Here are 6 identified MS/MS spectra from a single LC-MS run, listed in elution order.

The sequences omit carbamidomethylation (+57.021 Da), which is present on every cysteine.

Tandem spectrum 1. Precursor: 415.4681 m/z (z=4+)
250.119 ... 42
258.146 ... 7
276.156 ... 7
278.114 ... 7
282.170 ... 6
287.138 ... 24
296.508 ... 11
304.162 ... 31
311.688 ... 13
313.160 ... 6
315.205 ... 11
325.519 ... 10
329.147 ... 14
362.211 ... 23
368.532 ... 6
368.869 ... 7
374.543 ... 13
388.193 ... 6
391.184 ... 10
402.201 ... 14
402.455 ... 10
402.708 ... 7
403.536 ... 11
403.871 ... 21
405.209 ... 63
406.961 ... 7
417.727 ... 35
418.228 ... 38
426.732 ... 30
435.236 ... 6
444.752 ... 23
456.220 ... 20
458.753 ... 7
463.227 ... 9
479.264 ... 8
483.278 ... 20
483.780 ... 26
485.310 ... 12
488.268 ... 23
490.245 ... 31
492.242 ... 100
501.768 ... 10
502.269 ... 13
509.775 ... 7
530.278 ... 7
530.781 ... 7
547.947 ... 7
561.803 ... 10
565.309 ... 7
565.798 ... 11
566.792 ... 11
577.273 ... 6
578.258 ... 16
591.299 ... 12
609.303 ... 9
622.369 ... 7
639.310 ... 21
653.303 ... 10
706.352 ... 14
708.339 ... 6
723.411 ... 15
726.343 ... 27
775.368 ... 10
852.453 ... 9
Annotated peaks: 287.138 -> y2-17 | 304.162 -> y2 | 315.205 -> a3 | 405.209 -> y3 | 458.753 -> b8-17^2+ | 463.227 -> b4-17 | 492.242 -> y4 | 501.768 -> b9-18^2+ | 502.269 -> b9-17^2+ | 577.273 -> b5-18 | 578.258 -> b5-17 | 639.310 -> y5 | 706.352 -> b6-17 | 708.339 -> y6-18 | 726.343 -> y6
Leading candidate: QTLHDKPISFSTER
Confidence: probable
Further peaks fit a co-eluting peptide: NYIETHGIAPK, 3+, precursor 414.89. Ions: 278.114 -> b2 | 485.310 -> y5 | 622.369 -> y6 | 723.411 -> y7 | 852.453 -> y8

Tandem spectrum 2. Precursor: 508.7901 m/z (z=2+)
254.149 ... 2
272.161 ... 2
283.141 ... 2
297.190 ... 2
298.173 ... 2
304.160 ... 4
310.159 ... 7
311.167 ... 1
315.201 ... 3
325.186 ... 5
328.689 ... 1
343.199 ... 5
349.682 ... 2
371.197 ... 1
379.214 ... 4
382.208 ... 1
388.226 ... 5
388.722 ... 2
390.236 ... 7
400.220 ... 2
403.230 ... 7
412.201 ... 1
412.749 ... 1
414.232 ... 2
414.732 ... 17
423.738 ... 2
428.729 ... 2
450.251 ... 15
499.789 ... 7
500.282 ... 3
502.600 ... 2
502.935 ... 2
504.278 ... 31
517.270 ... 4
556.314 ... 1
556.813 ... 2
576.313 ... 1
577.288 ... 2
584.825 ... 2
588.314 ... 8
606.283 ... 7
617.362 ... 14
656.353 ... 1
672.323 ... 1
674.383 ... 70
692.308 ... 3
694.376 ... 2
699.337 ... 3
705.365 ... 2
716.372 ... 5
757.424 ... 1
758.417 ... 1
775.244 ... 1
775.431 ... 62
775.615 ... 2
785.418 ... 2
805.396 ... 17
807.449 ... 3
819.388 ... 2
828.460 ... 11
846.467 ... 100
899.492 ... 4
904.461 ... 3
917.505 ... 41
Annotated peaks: 254.149 -> TGL-18 internal | 272.161 -> TGL internal | 304.160 -> y2 | 315.201 -> a4 | 325.186 -> b4-18 | 328.689 -> y6-18^2+ | 343.199 -> b4 | 379.214 -> y7-18^2+ | 382.208 -> b5-18 | 400.220 -> b5 | 403.230 -> y3 | 414.732 -> y8-18^2+ | 423.738 -> y8^2+ | 450.251 -> y9-18^2+ | 499.789 -> precursor-18^2+ | 500.282 -> precursor-17^2+ | 504.278 -> y4 | 617.362 -> y5 | 674.383 -> y6 | 757.424 -> y7-18 | 775.431 -> y7 | 828.460 -> y8-18 | 846.467 -> y8 | 899.492 -> y9-18 | 917.505 -> y9
Leading candidate: VAATGLTVER
Confidence: confident

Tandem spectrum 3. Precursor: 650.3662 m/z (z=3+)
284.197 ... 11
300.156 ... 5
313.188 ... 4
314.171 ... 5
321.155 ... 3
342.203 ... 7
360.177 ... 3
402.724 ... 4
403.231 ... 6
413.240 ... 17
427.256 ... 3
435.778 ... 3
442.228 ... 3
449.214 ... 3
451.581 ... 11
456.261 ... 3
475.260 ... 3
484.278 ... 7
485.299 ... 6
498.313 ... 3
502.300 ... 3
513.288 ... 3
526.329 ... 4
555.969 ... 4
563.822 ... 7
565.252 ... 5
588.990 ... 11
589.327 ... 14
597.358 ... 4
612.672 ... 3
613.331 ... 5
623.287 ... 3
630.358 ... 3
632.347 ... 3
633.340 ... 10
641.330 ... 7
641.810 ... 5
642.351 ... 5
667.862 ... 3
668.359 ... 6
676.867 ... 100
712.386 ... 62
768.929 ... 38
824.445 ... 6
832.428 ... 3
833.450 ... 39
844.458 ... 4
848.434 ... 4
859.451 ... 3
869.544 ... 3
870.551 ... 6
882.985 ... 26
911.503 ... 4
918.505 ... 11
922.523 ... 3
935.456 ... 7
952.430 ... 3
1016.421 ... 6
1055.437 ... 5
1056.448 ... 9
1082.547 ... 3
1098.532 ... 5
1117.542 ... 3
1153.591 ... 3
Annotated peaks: 284.197 -> b3 | 300.156 -> AVE internal | 313.188 -> SKP internal | 314.171 -> ELA internal | 342.203 -> VEL internal | 413.240 -> b4 | 442.228 -> PESK internal | 456.261 -> y8^2+ | 485.299 -> y4 | 526.329 -> b5 | 555.969 -> y15^3+ | 563.822 -> y10^2+ | 588.990 -> y16^3+ | 589.327 -> y16^3+ isotope | 597.358 -> b6 | 612.672 -> y17^3+ | 667.862 -> y12-18^2+ | 668.359 -> y12-17^2+ | 676.867 -> y12^2+ | 712.386 -> y13^2+ | 768.929 -> y14^2+ | 824.445 -> y15-18^2+ | 833.450 -> y15^2+ | 882.985 -> y16^2+ | 911.503 -> y8 | 918.505 -> y17^2+
Leading candidate: LAVELAPESKPETVPGRR
Confidence: confident

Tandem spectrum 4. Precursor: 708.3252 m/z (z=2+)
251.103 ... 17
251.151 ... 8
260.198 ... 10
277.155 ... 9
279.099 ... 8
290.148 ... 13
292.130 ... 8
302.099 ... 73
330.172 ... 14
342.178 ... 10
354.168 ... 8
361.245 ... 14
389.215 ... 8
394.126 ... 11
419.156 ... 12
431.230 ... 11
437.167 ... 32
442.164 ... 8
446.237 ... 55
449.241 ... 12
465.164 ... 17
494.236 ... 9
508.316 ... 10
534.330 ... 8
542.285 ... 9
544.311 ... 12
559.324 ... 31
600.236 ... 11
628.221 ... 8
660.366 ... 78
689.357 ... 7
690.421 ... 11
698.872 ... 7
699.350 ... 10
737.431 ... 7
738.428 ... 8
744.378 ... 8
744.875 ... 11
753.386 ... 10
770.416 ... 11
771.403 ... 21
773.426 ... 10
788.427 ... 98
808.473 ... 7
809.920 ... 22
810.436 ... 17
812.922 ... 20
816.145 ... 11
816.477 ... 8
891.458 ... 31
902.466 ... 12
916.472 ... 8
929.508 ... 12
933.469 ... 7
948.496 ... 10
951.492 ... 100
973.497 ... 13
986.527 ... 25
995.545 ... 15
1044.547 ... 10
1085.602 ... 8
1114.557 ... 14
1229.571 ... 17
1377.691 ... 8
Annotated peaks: 251.103 -> DY-28 internal | 279.099 -> DY internal | 290.148 -> y2 | 292.130 -> YQ internal | 302.099 -> b3 | 389.215 -> y3 | 394.126 -> DDY internal | 437.167 -> a4 | 442.164 -> DYY internal | 446.237 -> y4 | 465.164 -> b4 | 559.324 -> y5 | 628.221 -> b5 | 660.366 -> y6 | 770.416 -> y7-18 | 771.403 -> y7-17 | 788.427 -> y7 | 933.469 -> y8-18 | 951.492 -> y8 | 1114.557 -> y9 | 1229.571 -> y10
Leading candidate: ADDYYQTLGVDR
Confidence: confident

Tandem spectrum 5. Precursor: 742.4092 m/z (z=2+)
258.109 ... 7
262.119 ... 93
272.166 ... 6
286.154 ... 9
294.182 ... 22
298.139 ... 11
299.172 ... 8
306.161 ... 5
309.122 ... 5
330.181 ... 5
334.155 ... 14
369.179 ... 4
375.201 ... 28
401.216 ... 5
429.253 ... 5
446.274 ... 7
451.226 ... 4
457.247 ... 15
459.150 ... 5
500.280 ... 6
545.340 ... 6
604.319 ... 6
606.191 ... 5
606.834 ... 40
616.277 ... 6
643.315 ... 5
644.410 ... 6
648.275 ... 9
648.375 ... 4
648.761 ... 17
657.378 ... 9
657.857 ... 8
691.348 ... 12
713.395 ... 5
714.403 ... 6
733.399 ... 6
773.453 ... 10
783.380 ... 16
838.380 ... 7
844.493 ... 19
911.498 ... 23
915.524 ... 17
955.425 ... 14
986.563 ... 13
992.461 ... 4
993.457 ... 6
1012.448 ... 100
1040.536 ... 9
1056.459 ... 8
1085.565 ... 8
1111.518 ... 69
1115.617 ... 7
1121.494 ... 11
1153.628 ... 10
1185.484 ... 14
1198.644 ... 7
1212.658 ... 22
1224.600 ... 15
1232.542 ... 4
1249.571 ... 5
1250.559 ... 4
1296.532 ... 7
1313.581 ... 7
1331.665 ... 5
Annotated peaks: 429.253 -> y4-17 | 446.274 -> y4 | 545.340 -> y5 | 606.834 -> y12^2+ | 644.410 -> y6 | 733.399 -> precursor-18^2+ | 773.453 -> y7 | 844.493 -> y8 | 915.524 -> y9 | 986.563 -> y10 | 1115.617 -> y11 | 1212.658 -> y12
Leading candidate: VATPEAAAEVVASIR
Confidence: confident
Further peaks fit a co-eluting peptide: FNIVGGDGQFFER, 2+, precursor 743.36. Ions: 262.119 -> b2 | 375.201 -> b3 | 783.380 -> y6 | 955.425 -> y8 | 1012.448 -> y9 | 1111.518 -> y10 | 1224.600 -> y11

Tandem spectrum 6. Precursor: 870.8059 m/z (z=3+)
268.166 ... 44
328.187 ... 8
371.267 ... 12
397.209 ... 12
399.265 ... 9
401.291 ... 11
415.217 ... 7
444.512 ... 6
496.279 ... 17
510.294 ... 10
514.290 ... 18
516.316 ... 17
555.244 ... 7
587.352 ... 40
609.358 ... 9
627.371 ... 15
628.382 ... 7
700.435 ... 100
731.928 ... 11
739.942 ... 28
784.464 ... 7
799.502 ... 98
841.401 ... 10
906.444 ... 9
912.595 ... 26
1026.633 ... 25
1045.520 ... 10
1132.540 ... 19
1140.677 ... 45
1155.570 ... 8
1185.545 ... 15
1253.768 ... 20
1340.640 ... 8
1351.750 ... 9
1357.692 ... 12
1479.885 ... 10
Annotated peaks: 268.166 -> b3-18 | 328.187 -> VID internal | 371.267 -> a4 | 399.265 -> b4 | 401.291 -> y3 | 496.279 -> b5-18 | 514.290 -> b5 | 516.316 -> y4 | 587.352 -> y5 | 609.358 -> b6-18 | 627.371 -> b6 | 700.435 -> y6 | 739.942 -> y13^2+ | 799.502 -> y7 | 912.595 -> y8 | 1026.633 -> y9 | 1045.520 -> b10 | 1132.540 -> b11 | 1140.677 -> y10 | 1253.768 -> y11 | 1340.640 -> b13-17
Leading candidate: VSVIDLSDTDSPQLNNLVIADILR
Confidence: confident

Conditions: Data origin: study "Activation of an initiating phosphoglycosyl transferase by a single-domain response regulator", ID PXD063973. Source organism: Myxococcus xanthus DK 1622. Conditions of this sample: strain: DK1622 background; material: cells. Proteins were proteolysed with trypsin. How were the spectra acquired? On Orbitrap Exploris 480, using HCD.